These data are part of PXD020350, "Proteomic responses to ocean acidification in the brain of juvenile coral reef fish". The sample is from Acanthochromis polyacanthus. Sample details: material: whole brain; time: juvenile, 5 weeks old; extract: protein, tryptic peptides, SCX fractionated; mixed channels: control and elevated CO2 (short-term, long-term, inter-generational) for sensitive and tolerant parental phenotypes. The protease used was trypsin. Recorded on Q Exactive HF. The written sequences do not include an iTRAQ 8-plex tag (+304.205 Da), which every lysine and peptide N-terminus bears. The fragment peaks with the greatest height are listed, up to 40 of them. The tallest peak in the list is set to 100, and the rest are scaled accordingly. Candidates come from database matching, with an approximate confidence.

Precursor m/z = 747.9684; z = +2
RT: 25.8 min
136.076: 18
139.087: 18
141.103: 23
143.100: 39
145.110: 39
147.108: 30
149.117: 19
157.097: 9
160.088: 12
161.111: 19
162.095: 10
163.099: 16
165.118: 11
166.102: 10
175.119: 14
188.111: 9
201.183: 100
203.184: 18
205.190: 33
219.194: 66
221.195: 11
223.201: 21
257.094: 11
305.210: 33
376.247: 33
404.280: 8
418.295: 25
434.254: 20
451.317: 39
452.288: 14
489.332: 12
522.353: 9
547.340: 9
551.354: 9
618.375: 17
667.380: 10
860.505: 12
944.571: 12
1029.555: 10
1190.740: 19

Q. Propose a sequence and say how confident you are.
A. AIEIELAK
ID confidence: near certain

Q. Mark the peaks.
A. 451.317 -> y1; 522.353 -> y2; 376.247 -> b1; 489.332 -> b2; 618.375 -> b3; 860.505 -> b5; 305.210 -> intact tag

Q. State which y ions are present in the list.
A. y1 and y2.